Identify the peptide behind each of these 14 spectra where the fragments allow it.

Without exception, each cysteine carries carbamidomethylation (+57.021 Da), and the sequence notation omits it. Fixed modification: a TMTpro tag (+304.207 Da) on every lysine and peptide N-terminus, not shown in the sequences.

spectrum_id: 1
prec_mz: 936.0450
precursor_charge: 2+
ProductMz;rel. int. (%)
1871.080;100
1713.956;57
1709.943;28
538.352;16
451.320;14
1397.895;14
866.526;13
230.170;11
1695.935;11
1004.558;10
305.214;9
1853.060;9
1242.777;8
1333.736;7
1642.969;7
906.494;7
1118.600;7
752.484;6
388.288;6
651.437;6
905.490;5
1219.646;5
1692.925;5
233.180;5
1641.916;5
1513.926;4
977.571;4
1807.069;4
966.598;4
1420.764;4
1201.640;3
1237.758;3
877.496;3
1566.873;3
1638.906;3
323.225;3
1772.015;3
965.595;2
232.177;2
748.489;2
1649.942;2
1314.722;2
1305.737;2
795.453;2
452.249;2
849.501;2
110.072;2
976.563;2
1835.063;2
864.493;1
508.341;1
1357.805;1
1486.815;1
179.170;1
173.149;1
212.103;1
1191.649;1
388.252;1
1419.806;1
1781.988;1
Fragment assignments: 451.320 = y1 +K, 508.341 = y2 +G, 795.453 = y5 +SEA, 1419.806 = y12, 864.493 = b6, 977.571 = b7 +L, 1420.764 = b12, 877.496 = y6-NH3, 1871.080 = prec, 305.214 = tag ion
Plausible peptides:
1. FGNAGLLVSEAGK: 70%

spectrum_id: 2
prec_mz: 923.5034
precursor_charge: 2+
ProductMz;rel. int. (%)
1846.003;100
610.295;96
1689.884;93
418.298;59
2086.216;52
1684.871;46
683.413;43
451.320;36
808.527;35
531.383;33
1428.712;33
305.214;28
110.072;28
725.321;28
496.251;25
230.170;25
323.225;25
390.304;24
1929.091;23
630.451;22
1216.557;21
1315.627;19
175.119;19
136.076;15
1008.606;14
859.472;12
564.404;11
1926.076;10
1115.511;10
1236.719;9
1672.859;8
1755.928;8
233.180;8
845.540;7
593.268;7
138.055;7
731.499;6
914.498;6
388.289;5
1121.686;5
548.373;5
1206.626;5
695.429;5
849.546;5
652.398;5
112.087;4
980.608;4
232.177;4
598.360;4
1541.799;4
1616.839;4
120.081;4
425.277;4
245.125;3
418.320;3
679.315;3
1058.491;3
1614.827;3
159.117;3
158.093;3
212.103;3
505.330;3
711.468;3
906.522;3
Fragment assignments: 175.119 = y1 +R, 496.251 = y4 +AYS, 610.295 = y5 +N, 725.321 = y6 +N[Deamidated], 1058.491 = y9 +GYI, 1115.511 = y10 +G, 1216.557 = y11 +T, 1315.627 = y12 +V, 1428.712 = y13 +L, 418.298 = b1 +I, 531.383 = b2 +L, 630.451 = b3 +V, 731.499 = b4 +T, 845.540 = b6 +GG, 1008.606 = b7 +Y, 1121.686 = b8 +I, 1236.719 = b9 +N[Deamidated], 158.093 = y1-NH3, 245.125 = y2-NH3, 593.268 = y5-NH3, 390.304 = a1, 980.608 = a7, 914.498 = prec-H2O++, 1846.003 = prec, 112.087 = Imm-R-NH3, 136.076 = Imm-Y, 305.214 = tag ion
Plausible peptides:
1. ILVTGGYIN[Deamidated]NAYSR: 99%
Error: -1.9 ppm

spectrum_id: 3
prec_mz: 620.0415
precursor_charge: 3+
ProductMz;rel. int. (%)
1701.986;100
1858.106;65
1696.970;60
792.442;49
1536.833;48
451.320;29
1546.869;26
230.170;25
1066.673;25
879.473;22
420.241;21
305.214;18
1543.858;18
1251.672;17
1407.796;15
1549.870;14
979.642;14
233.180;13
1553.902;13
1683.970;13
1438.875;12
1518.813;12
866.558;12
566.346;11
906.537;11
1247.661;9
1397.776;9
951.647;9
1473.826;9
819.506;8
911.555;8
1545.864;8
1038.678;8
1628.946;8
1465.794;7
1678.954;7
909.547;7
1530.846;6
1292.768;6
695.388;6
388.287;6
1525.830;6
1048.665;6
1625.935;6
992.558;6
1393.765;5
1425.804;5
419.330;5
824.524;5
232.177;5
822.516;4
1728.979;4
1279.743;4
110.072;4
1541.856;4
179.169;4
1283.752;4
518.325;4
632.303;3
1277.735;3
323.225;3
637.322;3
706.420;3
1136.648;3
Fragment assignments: -
Plausible peptides: unassigned

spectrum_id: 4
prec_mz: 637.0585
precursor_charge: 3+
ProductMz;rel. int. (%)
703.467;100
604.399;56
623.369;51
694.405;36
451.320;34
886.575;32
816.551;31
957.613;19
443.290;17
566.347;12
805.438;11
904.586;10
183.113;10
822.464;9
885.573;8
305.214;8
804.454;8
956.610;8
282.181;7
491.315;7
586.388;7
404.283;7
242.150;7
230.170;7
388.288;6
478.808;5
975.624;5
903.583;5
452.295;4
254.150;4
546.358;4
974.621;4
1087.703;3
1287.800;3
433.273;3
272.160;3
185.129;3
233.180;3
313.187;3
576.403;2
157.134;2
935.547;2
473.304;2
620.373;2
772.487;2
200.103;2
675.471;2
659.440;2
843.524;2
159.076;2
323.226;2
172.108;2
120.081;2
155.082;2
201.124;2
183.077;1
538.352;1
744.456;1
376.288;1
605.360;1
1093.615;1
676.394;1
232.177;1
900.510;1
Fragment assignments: 451.320 = y1 +K, 566.347 = y2 +N[Deamidated], 623.369 = y3 +G, 694.405 = y4 +A, 822.464 = y5 +Q, 935.547 = y6 +L, 1093.615 = y8 +SA, 404.283 = b1 +V, 491.315 = b2 +S, 604.399 = b3 +L, 703.467 = b4 +V, 816.551 = b5 +L, 903.583 = b6 +S, 974.621 = b7 +A, 1087.703 = b8 +L, 605.360 = y3-H2O, 676.394 = y4-H2O, 805.438 = y5-NH3, 473.304 = b2-H2O, 586.388 = b3-H2O, 885.573 = b6-H2O, 956.610 = b7-H2O, 376.288 = a1, 576.403 = a3, 675.471 = a4, 157.134 = internal AL-CO, 159.076 = internal SA, 172.108 = internal QA-CO, 183.113 = internal SL-H2O, 185.129 = internal AL, 200.103 = internal QA, 201.124 = internal SL, 242.150 = internal LQ, 254.150 = internal LSA-H2O, 272.160 = internal LSA, 313.187 = internal ALQ, 305.214 = tag ion
Plausible peptides:
1. VSLVLSALQAGN[Deamidated]K: 99%
Error: -0.2 ppm

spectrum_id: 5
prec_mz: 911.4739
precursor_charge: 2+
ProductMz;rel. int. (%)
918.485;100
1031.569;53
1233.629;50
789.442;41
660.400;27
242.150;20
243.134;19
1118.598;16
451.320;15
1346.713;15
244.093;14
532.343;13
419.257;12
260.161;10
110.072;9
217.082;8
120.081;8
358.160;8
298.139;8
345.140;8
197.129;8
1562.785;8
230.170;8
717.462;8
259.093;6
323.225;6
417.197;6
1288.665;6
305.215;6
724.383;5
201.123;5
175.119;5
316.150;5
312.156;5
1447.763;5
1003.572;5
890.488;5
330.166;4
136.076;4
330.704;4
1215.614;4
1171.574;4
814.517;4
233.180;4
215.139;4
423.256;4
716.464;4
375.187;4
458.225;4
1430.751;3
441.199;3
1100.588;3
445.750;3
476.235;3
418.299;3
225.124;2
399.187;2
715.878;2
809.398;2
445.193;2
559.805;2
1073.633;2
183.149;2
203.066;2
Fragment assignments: 260.161 = y2 +QI, 375.187 = y3 +D, 476.235 = y4 +T, 419.257 = b1 +N, 532.343 = b2 +L, 660.400 = b3 +Q, 789.442 = b4 +E, 918.485 = b5 +E, 1031.569 = b6 +I, 1118.598 = b7 +S, 1233.629 = b8 +D, 1346.713 = b9 +L, 1447.763 = b10 +T, 1562.785 = b11 +D, 242.150 = y2-H2O, 243.134 = y2-NH3, 358.160 = y3-NH3, 458.225 = y4-H2O, 1100.588 = b7-H2O, 1215.614 = b8-H2O, 890.488 = a5, 1003.572 = a6, 197.129 = internal LT-H2O, 201.123 = internal IS, 203.066 = internal SD, 215.139 = internal LT, 217.082 = internal TD, 244.093 = internal DQ, 259.093 = internal EE, 298.139 = internal ISD-H2O, 312.156 = internal EIS-H2O, 316.150 = internal ISD, 330.166 = internal EIS, 345.140 = internal TDQ, 417.197 = internal SDLT, 445.193 = internal EISD, 305.215 = tag ion
Plausible peptides:
1. NLQEEISDLTDQI: 99%
Error: +0.2 ppm; Termini: one end was not made by the enzyme

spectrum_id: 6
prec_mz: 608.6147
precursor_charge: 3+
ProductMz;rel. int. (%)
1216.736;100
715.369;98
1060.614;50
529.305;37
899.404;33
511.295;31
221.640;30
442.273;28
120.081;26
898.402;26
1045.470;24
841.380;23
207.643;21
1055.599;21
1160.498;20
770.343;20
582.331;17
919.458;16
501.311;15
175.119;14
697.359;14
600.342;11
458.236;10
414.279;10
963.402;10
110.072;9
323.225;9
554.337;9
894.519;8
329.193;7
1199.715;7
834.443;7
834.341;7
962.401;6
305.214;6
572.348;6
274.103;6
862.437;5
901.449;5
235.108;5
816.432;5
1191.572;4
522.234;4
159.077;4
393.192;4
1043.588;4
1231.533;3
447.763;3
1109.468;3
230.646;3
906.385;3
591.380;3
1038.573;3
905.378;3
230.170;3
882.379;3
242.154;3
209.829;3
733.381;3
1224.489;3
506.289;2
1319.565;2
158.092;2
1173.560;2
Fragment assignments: 175.119 = y1 +R, 393.192 = y3 +AM[Oxidation], 522.234 = y4 +E, 834.341 = y7 +D[Dehydrated]SQ, 905.378 = y8 +A, 962.401 = y9 +G, 1109.468 = y10 +F, 1224.489 = y11 +D, 442.273 = b1 +H, 221.640 = b1++, 529.305 = b2 +S, 600.342 = b3 +A, 715.369 = b4 +D, 862.437 = b5 +F, 919.458 = b6 +G, 158.092 = y1-NH3, 329.193 = y3-CH4SO, 458.236 = y4-CH4SO, 770.343 = y7-CH4SO, 841.380 = y8-CH4SO, 898.402 = y9-CH4SO, 1045.470 = y10-CH4SO, 1160.498 = y11-CH4SO, 1231.533 = y12-CH4SO, 511.295 = b2-H2O, 582.331 = b3-H2O, 697.359 = b4-H2O, 901.449 = b6-H2O, 414.279 = a1, 501.311 = a2, 572.348 = a3, 834.443 = a5, 159.077 = internal SA, 274.103 = internal SAD, 110.072 = Imm-H, 120.081 = Imm-F, 305.214 = tag ion, 906.385 = y8 iso1
Plausible peptides:
1. HSADFGAD[Dehydrated]SQEAM[Oxidation]R: 50%
2. HSADFGADS[Dehydrated]QEAM[Oxidation]R: 40%
The fragments leave the site open.

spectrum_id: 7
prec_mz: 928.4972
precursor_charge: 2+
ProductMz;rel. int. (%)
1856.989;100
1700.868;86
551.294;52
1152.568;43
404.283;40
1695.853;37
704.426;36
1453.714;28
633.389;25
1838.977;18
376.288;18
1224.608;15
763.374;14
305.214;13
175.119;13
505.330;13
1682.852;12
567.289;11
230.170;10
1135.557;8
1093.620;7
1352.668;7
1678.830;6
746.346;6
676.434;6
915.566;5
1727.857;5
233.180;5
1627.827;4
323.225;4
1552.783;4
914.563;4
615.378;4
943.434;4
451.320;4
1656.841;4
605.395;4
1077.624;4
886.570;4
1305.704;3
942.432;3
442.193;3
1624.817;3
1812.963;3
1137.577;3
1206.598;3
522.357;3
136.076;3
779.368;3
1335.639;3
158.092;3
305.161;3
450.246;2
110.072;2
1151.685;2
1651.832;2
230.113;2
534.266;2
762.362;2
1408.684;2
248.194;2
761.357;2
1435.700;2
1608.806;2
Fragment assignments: 175.119 = y1 +R, 450.246 = y3 +QF, 551.294 = y4 +T, 779.368 = y6 +P[Oxidation]D, 942.432 = y7 +Y, 1152.568 = y9 +PI, 404.283 = b1 +V, 505.330 = b2 +T, 633.389 = b3 +Q, 704.426 = b4 +A, 914.563 = b6 +PI, 1077.624 = b7 +Y, 1305.704 = b9 +P[Oxidation]D, 158.092 = y1-NH3, 305.161 = y2-NH3, 534.266 = y4-NH3, 761.357 = y6-H2O, 615.378 = b3-H2O, 376.288 = a1, 605.395 = a3, 676.434 = a4, 886.570 = a6, 136.076 = Imm-Y, 305.214 = tag ion
Plausible peptides:
1. VTQAPIYP[Oxidation]DTQFR: 45%

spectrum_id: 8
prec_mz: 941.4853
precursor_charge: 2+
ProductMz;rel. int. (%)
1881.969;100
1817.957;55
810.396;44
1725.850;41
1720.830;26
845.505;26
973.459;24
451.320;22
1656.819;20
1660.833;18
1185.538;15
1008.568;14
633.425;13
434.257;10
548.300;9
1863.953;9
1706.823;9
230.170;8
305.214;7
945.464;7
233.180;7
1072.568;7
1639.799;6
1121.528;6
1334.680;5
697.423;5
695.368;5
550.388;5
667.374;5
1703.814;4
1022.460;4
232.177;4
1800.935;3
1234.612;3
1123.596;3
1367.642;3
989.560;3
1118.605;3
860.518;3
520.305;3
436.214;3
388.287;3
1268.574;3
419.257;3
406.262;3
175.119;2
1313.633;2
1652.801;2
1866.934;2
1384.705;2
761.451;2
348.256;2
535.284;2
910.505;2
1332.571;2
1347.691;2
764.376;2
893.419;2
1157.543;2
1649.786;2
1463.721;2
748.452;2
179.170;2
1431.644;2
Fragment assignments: 175.119 = y1 +R, 436.214 = y4 +SSS, 535.284 = y5 +V, 761.451 = y7 +LL, 860.518 = y8 +V, 989.560 = y9 +E, 1118.605 = y10 +E, 1334.680 = y12 +SE, 1463.721 = y13 +E, 419.257 = b1 +N, 548.300 = b2 +E, 764.376 = b4 +SE, 893.419 = b5 +E, 1022.460 = b6 +E, 1121.528 = b7 +V, 1234.612 = b8 +L, 1347.691 = b9 +L, 520.305 = a2, 1881.969 = prec, 305.214 = tag ion
Plausible peptides:
1. NESEEEVLLVSSSR: 90%
Error: -4.9 ppm

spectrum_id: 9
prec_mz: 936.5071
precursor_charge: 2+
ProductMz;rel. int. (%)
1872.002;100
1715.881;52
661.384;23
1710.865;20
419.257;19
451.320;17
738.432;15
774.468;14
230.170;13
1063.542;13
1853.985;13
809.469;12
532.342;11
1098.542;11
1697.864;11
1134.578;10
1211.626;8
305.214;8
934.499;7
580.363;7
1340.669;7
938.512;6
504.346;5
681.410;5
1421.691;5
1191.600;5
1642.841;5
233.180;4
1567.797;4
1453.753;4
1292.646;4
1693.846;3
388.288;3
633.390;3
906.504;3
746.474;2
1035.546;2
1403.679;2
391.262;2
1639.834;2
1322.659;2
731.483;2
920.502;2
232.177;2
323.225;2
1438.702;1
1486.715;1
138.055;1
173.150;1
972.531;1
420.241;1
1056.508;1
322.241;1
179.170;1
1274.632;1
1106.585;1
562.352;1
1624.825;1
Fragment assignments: 451.320 = y1 +K, 580.363 = y2 +E, 681.410 = y3 +T, 738.432 = y4 +G, 809.469 = y5 +A, 938.512 = y6 +E, 1098.542 = y7 +C, 1211.626 = y8 +L, 1340.669 = y9 +E, 1453.753 = y10 +I, 419.257 = b1 +N, 532.342 = b2 +I, 661.384 = b3 +E, 774.468 = b4 +L, 934.499 = b5 +C, 1063.542 = b6 +E, 1134.578 = b7 +A, 1191.600 = b8 +G, 1292.646 = b9 +T, 1421.691 = b10 +E, 562.352 = y2-H2O, 920.502 = y6-H2O, 1322.659 = y9-H2O, 1274.632 = b9-H2O, 1403.679 = b10-H2O, 391.262 = a1, 504.346 = a2, 633.390 = a3, 746.474 = a4, 906.504 = a5, 1035.546 = a6, 1106.585 = a7, 1872.002 = prec, 305.214 = tag ion
Plausible peptides:
1. NIELCEAGTEK: 99%
Error: +2.2 ppm; Termini: one end was not made by the enzyme

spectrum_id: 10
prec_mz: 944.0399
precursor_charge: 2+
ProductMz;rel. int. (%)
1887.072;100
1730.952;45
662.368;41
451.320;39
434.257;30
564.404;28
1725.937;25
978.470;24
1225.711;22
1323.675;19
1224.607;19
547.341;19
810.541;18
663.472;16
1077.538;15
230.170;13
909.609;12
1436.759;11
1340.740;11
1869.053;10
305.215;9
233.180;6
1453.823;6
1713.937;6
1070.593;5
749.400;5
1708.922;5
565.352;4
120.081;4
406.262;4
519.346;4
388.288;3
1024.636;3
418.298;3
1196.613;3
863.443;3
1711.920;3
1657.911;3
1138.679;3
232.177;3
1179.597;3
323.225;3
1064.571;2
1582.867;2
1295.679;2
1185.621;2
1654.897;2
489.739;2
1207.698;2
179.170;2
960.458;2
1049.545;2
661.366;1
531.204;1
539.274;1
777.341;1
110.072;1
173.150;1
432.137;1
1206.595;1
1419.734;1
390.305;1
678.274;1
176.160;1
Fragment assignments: 451.320 = y1 +K, 564.404 = y2 +L, 663.472 = y3 +V, 810.541 = y4 +F, 909.609 = y5 +V, 1024.636 = y6 +D, 1138.679 = y7 +N, 1225.711 = y8 +S, 1340.740 = y9 +N[Deamidated], 1453.823 = y10 +L, 434.257 = b1 +E, 547.341 = b2 +L, 662.368 = b3 +N[Deamidated], 749.400 = b4 +S, 863.443 = b5 +N, 978.470 = b6 +D, 1077.538 = b7 +V, 1224.607 = b8 +F, 1323.675 = b9 +V, 1436.759 = b10 +L, 1207.698 = y8-H2O, 960.458 = b6-H2O, 1206.595 = b8-H2O, 1419.734 = b10-NH3, 406.262 = a1, 519.346 = a2, 1049.545 = a7, 1196.613 = a8, 1295.679 = a9, 1887.072 = prec, 432.137 = internal N[Deamidated]SND, 120.081 = Imm-F, 305.215 = tag ion
Plausible peptides:
1. ELN[Deamidated]SNDVFVLK: 99%
Error: +0.3 ppm

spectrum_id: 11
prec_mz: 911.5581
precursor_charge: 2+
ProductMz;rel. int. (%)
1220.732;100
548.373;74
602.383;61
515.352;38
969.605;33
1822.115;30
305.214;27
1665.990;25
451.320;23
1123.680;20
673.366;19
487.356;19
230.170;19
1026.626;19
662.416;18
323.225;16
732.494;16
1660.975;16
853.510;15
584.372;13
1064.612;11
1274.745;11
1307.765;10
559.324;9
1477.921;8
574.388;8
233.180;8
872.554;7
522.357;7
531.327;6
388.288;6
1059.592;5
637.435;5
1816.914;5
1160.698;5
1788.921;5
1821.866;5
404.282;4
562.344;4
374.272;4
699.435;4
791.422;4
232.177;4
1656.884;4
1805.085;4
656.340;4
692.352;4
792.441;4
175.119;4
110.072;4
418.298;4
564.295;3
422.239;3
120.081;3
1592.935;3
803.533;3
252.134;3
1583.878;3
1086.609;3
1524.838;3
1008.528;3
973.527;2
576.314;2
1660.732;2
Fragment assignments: 451.320 = y1 +K, 548.373 = y2 +P, 662.416 = y3 +N, 872.554 = y5 +PI, 969.605 = y6 +P, 1026.626 = y7 +G, 1123.680 = y8 +P, 562.344 = y8++, 1220.732 = y9 +P, 1307.765 = y10 +S, 515.352 = b2 +PI, 602.383 = b3 +S, 699.435 = b4 +P, 853.510 = b6 +PG, 1160.698 = b9 +PPI, 1274.745 = b10 +N, 584.372 = b3-H2O, 374.272 = a1, 487.356 = a2, 574.388 = a3, 1822.115 = prec, 252.134 = internal PPG, 422.239 = internal PPIN, 559.324 = internal PPGPPI, 576.314 = internal PGPPIN, 305.214 = tag ion
Plausible peptides:
1. PISPPGPPINPK: 99%
Error: +0.4 ppm

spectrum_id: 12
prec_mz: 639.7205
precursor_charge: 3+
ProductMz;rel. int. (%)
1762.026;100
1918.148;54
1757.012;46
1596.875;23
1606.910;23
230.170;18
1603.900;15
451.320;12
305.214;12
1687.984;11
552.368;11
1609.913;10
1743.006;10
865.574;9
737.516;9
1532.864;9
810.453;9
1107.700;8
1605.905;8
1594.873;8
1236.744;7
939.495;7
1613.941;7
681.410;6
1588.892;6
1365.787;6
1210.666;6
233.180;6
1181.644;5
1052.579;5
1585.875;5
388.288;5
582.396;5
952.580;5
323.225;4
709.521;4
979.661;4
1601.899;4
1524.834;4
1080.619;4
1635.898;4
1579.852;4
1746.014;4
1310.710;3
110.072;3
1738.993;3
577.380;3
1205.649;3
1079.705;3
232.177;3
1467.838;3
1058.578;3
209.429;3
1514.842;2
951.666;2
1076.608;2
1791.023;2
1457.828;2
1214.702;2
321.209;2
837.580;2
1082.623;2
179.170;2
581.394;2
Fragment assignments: 451.320 = y1 +K, 681.410 = y3 +TE, 810.453 = y4 +E, 939.495 = y5 +E, 1052.579 = y6 +L, 865.574 = b2 +QK, 1107.700 = b4 +LE, 1236.744 = b5 +E, 837.580 = a2, 1079.705 = a4, 305.214 = tag ion
Plausible peptides:
1. QKLEETEK: 80%
2. QKLEEETK: 5%
The peaks leave doubt about the order of one residue pair.

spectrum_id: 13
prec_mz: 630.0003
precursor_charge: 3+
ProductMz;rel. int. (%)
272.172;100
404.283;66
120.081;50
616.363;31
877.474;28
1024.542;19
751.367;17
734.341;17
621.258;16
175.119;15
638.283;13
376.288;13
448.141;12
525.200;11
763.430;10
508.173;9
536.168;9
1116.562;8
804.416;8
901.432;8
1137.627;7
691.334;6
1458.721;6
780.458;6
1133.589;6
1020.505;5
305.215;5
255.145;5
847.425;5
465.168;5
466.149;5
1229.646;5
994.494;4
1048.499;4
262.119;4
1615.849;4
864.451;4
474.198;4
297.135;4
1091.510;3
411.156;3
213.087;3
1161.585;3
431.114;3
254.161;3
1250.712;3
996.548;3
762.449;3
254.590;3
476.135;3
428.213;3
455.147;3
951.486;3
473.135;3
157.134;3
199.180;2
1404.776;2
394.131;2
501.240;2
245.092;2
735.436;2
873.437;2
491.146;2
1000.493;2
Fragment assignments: 175.119 = y1 +R, 272.172 = y2 +P, 411.156 = y3 +D[Cation:Al], 525.200 = y4 +N, 638.283 = y5 +L, 751.367 = y6 +L, 864.451 = y7 +L, 404.283 = b1 +V, 616.363 = b3 +PD, 763.430 = b4 +F, 877.474 = b5 +N, 1024.542 = b6 +F, 1137.627 = b7 +L, 1250.712 = b8 +L, 254.161 = y2-H2O, 255.145 = y2-NH3, 394.131 = y3-NH3, 508.173 = y4-NH3, 254.590 = y4-NH3++, 621.258 = y5-NH3, 734.341 = y6-NH3, 847.425 = y7-NH3, 994.494 = y8-NH3, 376.288 = a1, 735.436 = a4, 996.548 = a6, 213.087 = internal PD, 262.119 = internal FN, 474.198 = internal PDFN, 120.081 = Imm-F, 305.215 = tag ion
Plausible peptides:
1. VPDFNFLLLNDPR with an aluminium ion in place of three protons (+23.958 Da); the site is not settled: 90%

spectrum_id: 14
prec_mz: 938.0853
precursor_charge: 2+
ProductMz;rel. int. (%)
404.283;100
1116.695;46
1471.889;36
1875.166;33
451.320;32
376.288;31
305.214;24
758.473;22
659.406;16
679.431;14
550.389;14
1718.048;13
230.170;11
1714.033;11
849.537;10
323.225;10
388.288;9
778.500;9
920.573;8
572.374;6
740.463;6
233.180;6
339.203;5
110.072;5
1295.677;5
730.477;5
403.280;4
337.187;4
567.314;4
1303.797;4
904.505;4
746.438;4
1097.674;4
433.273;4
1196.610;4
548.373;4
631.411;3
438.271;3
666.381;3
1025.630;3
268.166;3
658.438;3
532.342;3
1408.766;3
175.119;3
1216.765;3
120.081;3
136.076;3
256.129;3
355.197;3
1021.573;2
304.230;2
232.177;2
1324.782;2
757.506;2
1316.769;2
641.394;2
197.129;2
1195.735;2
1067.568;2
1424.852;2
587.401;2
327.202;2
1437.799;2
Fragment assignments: 451.320 = y1 +K, 550.389 = y2 +V, 679.431 = y3 +E, 778.500 = y4 +V, 849.537 = y5 +A, 920.573 = y6 +A, 1116.695 = y8 +PV, 404.283 = b1 +V, 572.374 = b3 +PA, 659.406 = b4 +S, 758.473 = b5 +V, 1025.630 = b8 +PVA, 1195.735 = b10 +AV, 1324.782 = b11 +E, 641.394 = b4-H2O, 740.463 = b5-H2O, 376.288 = a1, 631.411 = a4, 730.477 = a5, 197.129 = internal VP, 256.129 = internal PAS, 268.166 = internal PVA, 339.203 = internal PVAA, 355.197 = internal PASV, 438.271 = internal PVAAV, 567.314 = internal PVAAVE, 305.214 = tag ion
Plausible peptides:
1. VPASVPVAAVEVK picked at isotope +1: 99%

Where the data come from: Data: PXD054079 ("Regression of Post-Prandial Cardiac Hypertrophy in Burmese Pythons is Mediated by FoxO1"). The biological material was derived from Python bivittatus. Proteolysis was carried out with trypsin. The instrument used was Q Exactive HF-X. Charge deconvolution was applied to those fragments whose charge was readable.